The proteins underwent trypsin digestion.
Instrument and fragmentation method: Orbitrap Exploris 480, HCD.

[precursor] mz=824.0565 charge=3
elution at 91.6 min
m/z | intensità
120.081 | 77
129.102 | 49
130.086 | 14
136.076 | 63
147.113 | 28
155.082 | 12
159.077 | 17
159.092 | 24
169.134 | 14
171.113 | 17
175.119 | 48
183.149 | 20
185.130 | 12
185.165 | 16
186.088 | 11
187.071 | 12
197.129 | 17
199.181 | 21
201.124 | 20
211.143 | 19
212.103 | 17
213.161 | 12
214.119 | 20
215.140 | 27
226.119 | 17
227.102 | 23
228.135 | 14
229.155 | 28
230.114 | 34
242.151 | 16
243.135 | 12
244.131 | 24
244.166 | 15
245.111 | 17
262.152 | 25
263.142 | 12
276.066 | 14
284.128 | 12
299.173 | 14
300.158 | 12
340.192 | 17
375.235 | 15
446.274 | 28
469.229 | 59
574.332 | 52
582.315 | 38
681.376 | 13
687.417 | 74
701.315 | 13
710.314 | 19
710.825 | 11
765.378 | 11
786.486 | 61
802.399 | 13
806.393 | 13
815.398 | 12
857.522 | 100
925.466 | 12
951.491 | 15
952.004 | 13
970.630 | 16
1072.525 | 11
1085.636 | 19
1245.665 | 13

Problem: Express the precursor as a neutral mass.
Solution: The expression (m/z − 1.00728) × 3 evaluates to 2469.148 Da.

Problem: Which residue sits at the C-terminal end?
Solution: The residue is arginine (R).

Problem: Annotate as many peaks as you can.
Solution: y1 at 175.12 | y2 at 262.15 | y3 at 375.24 | y4 at 446.27 | y5 at 574.33 | y6 at 687.42 | y7 at 786.49 | y8 at 857.52 | y10 at 1085.64 | y11 at 1245.67 | b2 at 187.07 | a2 at 159.08 | internal DIA at 300.16 | Imm-Y at 136.08

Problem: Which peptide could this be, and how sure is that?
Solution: GETQENYGSSATC[+57.0215]DIAVLQALSR
Confidence in the match: near certain